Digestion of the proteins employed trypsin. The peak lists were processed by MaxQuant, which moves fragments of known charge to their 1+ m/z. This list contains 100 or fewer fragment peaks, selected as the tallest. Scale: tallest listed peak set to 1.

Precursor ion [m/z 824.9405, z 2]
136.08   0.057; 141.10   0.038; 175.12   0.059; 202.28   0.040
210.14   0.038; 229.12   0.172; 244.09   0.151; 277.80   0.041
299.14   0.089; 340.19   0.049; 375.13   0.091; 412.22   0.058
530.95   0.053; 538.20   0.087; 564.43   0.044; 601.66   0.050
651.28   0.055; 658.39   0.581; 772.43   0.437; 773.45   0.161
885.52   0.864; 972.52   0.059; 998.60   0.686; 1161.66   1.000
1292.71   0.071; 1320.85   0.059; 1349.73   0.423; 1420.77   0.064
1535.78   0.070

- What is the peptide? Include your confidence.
  - IN(deam)AGMYILNPSVLSR 98%

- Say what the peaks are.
  y1 175.12, y6 658.39, y7 772.43, y8 885.52, y9 998.60, y10 1161.66, y11 1292.71, y12 1349.73, y13 1420.77, y14 1535.78, b2 229.12, b6 651.28, internal-N(deam)AG 244.09, internal-NPS 299.14, internal-N(deam)AGM 375.13, internal-LNPS 412.22, imm(Y) 136.08

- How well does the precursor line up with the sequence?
  Calc. m/z 824.9400, error +0.6 ppm.

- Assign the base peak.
  m/z 1161.66 = y10; the last 10 residues (YILNPSVLSR), charge 1+.